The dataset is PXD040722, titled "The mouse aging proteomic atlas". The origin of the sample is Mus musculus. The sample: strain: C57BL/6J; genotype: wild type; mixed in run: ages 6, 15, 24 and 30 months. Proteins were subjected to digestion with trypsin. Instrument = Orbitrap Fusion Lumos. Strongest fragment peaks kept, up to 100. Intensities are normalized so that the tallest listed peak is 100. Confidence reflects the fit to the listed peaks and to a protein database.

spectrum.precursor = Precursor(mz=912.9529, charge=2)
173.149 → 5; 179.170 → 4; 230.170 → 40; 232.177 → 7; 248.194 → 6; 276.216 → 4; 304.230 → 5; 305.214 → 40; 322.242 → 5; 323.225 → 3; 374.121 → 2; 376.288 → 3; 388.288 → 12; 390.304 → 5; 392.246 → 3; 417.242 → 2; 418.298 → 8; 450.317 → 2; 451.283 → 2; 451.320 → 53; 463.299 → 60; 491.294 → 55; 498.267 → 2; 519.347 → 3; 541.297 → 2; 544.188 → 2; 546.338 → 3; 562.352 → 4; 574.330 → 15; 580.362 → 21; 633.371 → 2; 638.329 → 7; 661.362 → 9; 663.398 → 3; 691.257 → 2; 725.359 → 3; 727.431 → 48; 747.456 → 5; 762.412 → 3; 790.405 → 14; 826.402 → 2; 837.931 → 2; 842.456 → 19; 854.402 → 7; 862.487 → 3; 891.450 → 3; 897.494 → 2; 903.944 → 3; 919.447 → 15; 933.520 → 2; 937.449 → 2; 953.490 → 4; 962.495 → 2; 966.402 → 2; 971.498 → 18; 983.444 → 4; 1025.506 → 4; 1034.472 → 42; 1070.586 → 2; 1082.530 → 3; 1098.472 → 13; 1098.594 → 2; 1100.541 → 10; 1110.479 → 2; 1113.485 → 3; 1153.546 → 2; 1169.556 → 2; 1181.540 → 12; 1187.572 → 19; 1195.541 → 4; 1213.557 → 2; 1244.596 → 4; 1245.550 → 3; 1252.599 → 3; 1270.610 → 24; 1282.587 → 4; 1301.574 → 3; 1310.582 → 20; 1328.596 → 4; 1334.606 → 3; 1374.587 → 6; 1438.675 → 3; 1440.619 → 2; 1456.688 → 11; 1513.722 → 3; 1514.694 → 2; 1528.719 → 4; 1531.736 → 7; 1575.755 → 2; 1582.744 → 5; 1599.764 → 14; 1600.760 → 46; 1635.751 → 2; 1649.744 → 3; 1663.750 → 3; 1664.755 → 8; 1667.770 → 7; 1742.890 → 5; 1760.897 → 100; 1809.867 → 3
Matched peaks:
- cleaved tag, 305.214
- EED internal, 374.121
- y1, 451.320
- a1, 463.299
- b1, 491.294
- y2-H2O, 562.352
- b2-CH4SO, 574.330
- y2, 580.362
- b2, 638.329
- b3-CH4SO, 661.362
- b3, 725.359
- y3, 727.431
- b4-CH4SO, 790.405
- y4, 842.456
- b4, 854.402
- precursor-H2O(2+), 903.944
- b5-CH4SO, 919.447
- y5-H2O, 953.490
- y5, 971.498
- b5, 983.444
- b6-CH4SO, 1034.472
- y6-H2O, 1082.530
- b6, 1098.472
- y6, 1100.541
- y7-H2O, 1169.556
- b7-CH4SO, 1181.540
- y7, 1187.572
- b7, 1245.550
- y8-CH4SO, 1270.610
- b8-CH4SO, 1310.582
- y8, 1334.606
- b8, 1374.587
Potential peptides:
  [TMTpro]-WM[Oxidation]SEEDFEK[TMTpro]	99%
PTMs: a TMTpro tag on the N-terminus, oxidation on M2 and a TMTpro tag on K9
Elemental formula: C69[13C]14H123N13[15N]4O26S
Monoisotopic mass: 1823.8897 Da